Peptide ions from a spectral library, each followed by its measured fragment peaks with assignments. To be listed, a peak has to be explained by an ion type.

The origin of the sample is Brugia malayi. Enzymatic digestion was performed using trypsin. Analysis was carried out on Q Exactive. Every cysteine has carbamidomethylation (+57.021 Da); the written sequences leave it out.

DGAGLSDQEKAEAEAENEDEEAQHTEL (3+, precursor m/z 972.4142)
110.07/100(immonium H) 244.09/93(b3) 173.05/83(b2) 301.11/80(b4) 201.09/65(int AE) 499.25/61(y4) 1314.53/46(y11) 923.38/46(b18++ isotope)
966.74/46(precursor-NH3+++) 1071.45/45(y9) 102.06/44(immonium E) 231.10/42(int TE) 386.20/39(a5) 203.10/38(int TE-CO) 1251.51/37(y22++) 701.81/37(b14++ isotope)
701.30/36(b14++) 414.20/35(b5) 736.82/35(b15++) 698.34/33(y6) 922.89/30(b18++) 481.24/29(y4-H2O) 1200.49/29(y10) 1201.53/27(b12)
258.11/27(int QE) 226.08/27(b3-H2O) 129.07/26(int GA) 183.08/25(int AE-H2O) 173.09/25(int AE-CO) 1044.92/24(b20++) 1472.63/24(b15) 627.31/23(y5)
186.09/22(int GAG) 373.14/21(int DQE) 801.34/21(b16++) 657.77/21(y11++) 101.07/20(immonium Q) 1401.60/20(b14) 272.12/20(int AEA) 245.08/20(int ED)
145.06/19(a2) 1601.67/19(b16) 444.17/19(int EAEN) 1514.60/19(y13)
Certainty: near certain